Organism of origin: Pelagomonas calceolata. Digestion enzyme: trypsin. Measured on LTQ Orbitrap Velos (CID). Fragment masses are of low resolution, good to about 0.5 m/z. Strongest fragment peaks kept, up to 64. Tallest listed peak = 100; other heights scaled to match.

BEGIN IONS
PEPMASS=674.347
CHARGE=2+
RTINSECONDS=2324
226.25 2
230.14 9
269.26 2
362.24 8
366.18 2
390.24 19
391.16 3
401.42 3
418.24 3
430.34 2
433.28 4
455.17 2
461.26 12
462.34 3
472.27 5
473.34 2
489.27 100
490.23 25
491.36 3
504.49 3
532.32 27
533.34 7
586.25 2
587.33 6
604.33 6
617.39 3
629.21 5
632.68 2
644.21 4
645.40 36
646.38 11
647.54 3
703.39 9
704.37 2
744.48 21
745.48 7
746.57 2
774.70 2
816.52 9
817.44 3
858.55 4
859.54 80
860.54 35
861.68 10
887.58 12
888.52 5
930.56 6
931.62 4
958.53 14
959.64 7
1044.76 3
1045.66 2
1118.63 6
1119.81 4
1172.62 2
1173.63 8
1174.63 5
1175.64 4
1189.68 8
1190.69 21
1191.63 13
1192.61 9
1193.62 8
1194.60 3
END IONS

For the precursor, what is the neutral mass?
Computed: 1346.679 Da. Method: (m/z − 1.00728) × 2.

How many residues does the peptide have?
The peptide is 10 residues long.

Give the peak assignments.
362.24 is a1; 390.24 is b1; 391.16 is b1 isotope; 418.24 is y3; 433.28 is a2; 461.26 is b2; 462.34 is b2 isotope; 472.27 is y4-NH3; 489.27 is y4; 490.23 is y4 isotope; 532.32 is b3; 533.34 is b3 isotope; 586.25 is y5-H2O; 587.33 is y5-NH3; 604.33 is y5; 617.39 is a4; 645.40 is b4; 646.38 is b4 isotope; 703.39 is y6; 704.37 is y6 isotope; 744.48 is b5; 745.48 is b5 isotope; 816.52 is y7; 817.44 is y7 isotope; 859.54 is b6; 860.54 is b6 isotope; 887.58 is y8; 888.52 is y8 isotope; 930.56 is b7; 931.62 is b7 isotope; 958.53 is y9; 959.64 is y9 isotope; 1173.63 is b9; 1174.63 is b9 isotope

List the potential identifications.
(tmt)-C(cam)AALVDANER (99%)

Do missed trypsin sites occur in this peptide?
None.

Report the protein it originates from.
Eukaryotic translation initiation factor 3 subunit C (PCAL00307_LOCUS4347, A0A7S4E4E4), residues 893 to 902.

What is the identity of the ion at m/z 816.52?
m/z 816.52 = y7; the last 7 residues (LVDANER), charge 1+.

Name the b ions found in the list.
b1, b2, b3, b4, b5, b6, b7 and b9.